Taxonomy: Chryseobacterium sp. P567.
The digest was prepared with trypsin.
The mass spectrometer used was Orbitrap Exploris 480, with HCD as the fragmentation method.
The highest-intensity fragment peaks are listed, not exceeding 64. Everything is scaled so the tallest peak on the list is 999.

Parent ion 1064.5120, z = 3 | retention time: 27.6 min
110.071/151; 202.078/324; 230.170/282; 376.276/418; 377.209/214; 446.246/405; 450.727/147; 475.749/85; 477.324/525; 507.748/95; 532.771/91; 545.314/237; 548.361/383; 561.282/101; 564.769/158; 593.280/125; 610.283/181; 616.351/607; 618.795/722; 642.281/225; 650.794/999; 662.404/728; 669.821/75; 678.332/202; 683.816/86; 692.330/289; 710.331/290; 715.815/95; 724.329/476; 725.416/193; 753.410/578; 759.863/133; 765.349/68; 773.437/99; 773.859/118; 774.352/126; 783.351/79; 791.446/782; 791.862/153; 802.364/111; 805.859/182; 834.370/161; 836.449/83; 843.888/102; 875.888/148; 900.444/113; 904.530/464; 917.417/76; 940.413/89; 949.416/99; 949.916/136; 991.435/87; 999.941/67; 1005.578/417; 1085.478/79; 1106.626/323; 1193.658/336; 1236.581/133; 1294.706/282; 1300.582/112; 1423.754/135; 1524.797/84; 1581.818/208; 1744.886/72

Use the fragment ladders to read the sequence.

The precursor ion (m/z 1064.5120, charge 3+) has a neutral mass of 3190.514 Da.

y series from the C-terminal end, starting value H2O + H+ (19.018):
y1 376.276: +357.258 = K(+229.16)
y2 477.324: +101.048 = T
y3 548.361: +71.037 = A
y4 662.404: +114.043 = N
y5 791.446: +129.042 = E
y6 904.530: +113.084 = L/I
y7 1005.578: +101.048 = T
y8 1106.626: +101.048 = T
y9 1193.658: +87.032 = S
y10 1294.706: +101.048 = T
y11 1423.754: +129.048 = E
y12 1524.797: +101.043 = T
y13 1581.818: +57.021 = G
y14 1744.886: +163.068 = Y
Going from the last y ion to the whole peptide (MH+): 1446.64 = an unresolved gap

In the b series, reading runs from the N-terminus and begins at a proton (1.007):
b2 446.246: +445.239 = perhaps D + T, or E + S, after taking off the terminal +229.16 (order unknown)
b3 545.314: +99.068 = V
b4 616.351: +71.037 = A
b5 753.410: +137.059 = H
b6 900.444: +147.034 = M(+15.99)
b ion 1300.582: +400.138 = an unresolved gap

Joining the ladders at b 1300.582 and y 1744.886: 147.06 = F

The steps fix (445.239 Da)VAHM[Oxidation](400.138 Da)FYGTETSTTLENATK[TMT6plex], where a mass stands for residues that they leave open. I and L are not distinguished.

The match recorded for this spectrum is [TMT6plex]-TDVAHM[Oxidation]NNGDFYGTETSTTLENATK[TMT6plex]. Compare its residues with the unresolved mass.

445.239: [TMT6plex]-TD, 445.238 by calculation
400.138: NNGD, 400.134 by calculation
The peptide's calculated mass is 3190.513 Da.

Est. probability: 99%
Peak annotations: y1 (376.276) | y2 (477.324) | y3 (548.361) | y4 (662.404) | y5 (791.446) | y6 (904.530) | y7 (1005.578) | y8 (1106.626) | y9 (1193.658) | y10 (1294.706) | y11 (1423.754) | y12 (1524.797) | y13 (1581.818) | y14 (1744.886) | b2 (446.246) | b3 (545.314) | b4 (616.351) | b5 (753.410) | b5++ (377.209) | b6 (900.444) | b6++ (450.727) | b7++ (507.748) | b8++ (564.769) | b9++ (593.280) | b10 (1300.582) | b10++ (650.794) | b11++ (724.329) | b12++ (805.859) | b13++ (834.370) | b15++ (949.416) | b16++ (999.941) | y5-H2O (773.437) | b6-CH4SO (836.449) | b10-CH4SO (1236.581) | b10-NH3++ (642.281) | b11-NH3++ (715.815) | b14-H2O++ (875.888) | b15-H2O++ (940.413) | b16-NH3++ (991.435) | a5 (725.416) | immonium H (110.071) | cleaved tag (230.170) | b15++ isotope (949.916)